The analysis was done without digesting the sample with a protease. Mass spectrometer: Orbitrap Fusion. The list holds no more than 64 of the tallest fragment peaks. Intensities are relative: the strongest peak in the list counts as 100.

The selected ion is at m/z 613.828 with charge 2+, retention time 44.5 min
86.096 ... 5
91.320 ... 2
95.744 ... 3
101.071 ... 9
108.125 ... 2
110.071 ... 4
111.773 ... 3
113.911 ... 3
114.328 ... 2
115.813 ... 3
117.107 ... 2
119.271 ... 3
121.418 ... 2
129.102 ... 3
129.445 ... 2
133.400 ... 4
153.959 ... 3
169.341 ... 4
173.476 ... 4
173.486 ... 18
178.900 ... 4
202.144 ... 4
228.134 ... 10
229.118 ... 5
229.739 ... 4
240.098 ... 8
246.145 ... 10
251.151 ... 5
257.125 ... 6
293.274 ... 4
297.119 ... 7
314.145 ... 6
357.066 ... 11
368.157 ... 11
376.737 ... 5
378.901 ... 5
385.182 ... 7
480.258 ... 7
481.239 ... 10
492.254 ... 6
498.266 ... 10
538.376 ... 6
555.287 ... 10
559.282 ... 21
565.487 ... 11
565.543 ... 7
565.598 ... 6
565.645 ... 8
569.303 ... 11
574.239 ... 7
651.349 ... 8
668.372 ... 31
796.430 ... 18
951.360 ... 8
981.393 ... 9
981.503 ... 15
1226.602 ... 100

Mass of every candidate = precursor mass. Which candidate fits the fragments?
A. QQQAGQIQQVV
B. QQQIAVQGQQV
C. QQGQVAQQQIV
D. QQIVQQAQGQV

Candidate B, QQQIAVQGQQV.

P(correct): 99%
Annotation:
| m/z | ion |
|---|---|
| 86.096 | immonium L/I |
| 101.071 | a1 |
| 228.134 | y2-H2O |
| 229.118 | y2-NH3 |
| 240.098 | b2-NH3 |
| 246.145 | y2 |
| 257.125 | b2 |
| 314.145 | int QGQ |
| 368.157 | b3-NH3 |
| 385.182 | b3 |
| 480.258 | b4-H2O |
| 481.239 | b4-NH3 |
| 498.266 | b4 |
| 559.282 | y5 |
| 569.303 | b5 |
| 651.349 | b6-NH3 |
| 668.372 | b6 |
| 796.430 | b7 |
| 981.503 | b9 |